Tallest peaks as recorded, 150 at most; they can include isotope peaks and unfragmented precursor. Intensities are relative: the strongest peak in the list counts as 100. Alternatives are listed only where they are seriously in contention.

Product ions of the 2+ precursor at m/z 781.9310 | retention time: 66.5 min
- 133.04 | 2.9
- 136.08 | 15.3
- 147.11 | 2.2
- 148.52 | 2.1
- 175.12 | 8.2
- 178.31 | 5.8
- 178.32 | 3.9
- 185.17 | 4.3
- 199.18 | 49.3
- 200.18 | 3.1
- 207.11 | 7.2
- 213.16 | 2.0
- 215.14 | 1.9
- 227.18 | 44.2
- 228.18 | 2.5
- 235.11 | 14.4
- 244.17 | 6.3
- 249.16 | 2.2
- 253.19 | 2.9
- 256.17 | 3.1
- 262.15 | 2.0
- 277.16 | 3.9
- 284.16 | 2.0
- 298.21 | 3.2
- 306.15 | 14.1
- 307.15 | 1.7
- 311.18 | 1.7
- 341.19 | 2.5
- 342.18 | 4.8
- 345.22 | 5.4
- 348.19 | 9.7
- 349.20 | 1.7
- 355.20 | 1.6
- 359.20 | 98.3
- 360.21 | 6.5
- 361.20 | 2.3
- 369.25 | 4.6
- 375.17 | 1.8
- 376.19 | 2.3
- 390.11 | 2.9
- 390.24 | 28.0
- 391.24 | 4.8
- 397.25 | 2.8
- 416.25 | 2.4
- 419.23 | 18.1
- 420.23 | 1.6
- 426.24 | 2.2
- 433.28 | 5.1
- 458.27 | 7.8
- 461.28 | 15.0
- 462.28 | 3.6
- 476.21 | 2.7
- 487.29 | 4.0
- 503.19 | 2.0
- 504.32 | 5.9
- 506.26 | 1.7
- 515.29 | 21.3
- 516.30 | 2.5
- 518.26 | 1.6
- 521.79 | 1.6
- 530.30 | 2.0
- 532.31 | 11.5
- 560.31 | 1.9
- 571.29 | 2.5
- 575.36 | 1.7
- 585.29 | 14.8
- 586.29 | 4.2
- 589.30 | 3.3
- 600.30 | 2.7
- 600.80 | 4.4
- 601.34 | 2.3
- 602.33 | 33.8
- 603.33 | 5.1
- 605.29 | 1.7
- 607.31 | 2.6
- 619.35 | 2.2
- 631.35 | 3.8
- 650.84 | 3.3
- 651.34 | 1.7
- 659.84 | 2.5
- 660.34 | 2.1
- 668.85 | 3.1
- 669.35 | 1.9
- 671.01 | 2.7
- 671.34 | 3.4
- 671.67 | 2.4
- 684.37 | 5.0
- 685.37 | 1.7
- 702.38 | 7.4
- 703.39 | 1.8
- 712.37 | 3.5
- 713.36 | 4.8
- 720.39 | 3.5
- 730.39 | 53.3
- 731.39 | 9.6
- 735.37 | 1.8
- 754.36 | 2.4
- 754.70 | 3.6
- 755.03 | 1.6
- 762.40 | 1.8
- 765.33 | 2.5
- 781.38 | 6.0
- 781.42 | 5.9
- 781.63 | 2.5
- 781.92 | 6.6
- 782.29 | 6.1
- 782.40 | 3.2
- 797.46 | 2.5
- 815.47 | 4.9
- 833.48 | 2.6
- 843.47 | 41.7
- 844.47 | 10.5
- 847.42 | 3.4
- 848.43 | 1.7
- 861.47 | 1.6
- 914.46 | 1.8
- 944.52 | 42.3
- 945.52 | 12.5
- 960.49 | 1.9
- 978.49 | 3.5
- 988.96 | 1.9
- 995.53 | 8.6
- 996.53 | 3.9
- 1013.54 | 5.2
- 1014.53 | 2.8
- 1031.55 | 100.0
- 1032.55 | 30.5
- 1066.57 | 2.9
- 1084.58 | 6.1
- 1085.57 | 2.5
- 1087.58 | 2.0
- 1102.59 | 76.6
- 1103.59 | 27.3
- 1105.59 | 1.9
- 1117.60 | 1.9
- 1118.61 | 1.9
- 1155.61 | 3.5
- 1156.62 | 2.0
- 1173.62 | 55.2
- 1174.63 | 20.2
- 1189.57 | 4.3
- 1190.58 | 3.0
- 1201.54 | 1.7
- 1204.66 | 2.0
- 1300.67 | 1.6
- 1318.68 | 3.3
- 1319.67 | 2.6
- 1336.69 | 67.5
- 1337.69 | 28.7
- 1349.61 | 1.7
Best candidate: LIYAASTLQSGVPSR, almost certain, 99%
Chemical formula: C69H115N19O22 | Intensity explained: 81% | Bonds covered: 13 of 14 | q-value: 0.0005 | Observed mass: 1561.847 Da | Termini: one end was not made by the enzyme
Assigned peaks:
mz,ion
136.08,Imm-Y
175.12,y1
199.18,a2
200.18,a2 M+1
207.11,internal-YA-CO
215.14,internal-TL
227.18,b2
228.18,b2 M+1
235.11,internal-YA
249.16,internal-IY-CO
262.15,y2
277.16,internal-IY
284.16,internal-VPS
306.15,internal-YAA
307.15,internal-YAA M+1
341.19,y3-H2O
342.18,y3-NH3
348.19,internal-IYA
349.20,internal-IYA M+1
359.20,y3
360.21,y3 M+1
390.24,b3
419.23,internal-IYAA
420.23,internal-IYAA M+1
433.28,a4
458.27,y4
461.28,b4
462.28,b4 M+1
504.32,a5
515.29,y5
516.30,y5 M+1
532.31,b5
601.34,b6-H2O
602.33,y6
603.33,y6 M+1
619.35,b6
659.84,y13-H2O++
660.34,y13-H2O++ M+1
668.85,y13++
669.35,y13++ M+1
702.38,b7-H2O
703.39,b7-H2O M+1
712.37,y7-H2O
713.36,y7-NH3
720.39,b7
730.39,y7
731.39,y7 M+1
815.47,b8-H2O
833.48,b8
843.47,y8
844.47,y8 M+1
944.52,y9
945.52,y9 M+1
1013.54,y10-H2O
1031.55,y10
1032.55,y10 M+1
1084.58,y11-H2O
1087.58,b11-H2O
1102.59,y11
1103.59,y11 M+1
1105.59,b11
1155.61,y12-H2O
1156.62,y12-H2O M+1
1173.62,y12
1174.63,y12 M+1
1204.66,b12
1318.68,y13-H2O
1319.67,y13-H2O M+1
1336.69,y13
1337.69,y13 M+1

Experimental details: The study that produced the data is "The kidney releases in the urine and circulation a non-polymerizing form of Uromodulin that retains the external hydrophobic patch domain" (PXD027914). The sample comes from Homo sapiens. Experimental condition: method: Orbitrap Fusion Lumos, trypsin digest, EThcD. Digestion was done with trypsin. Fragmentation | HCD.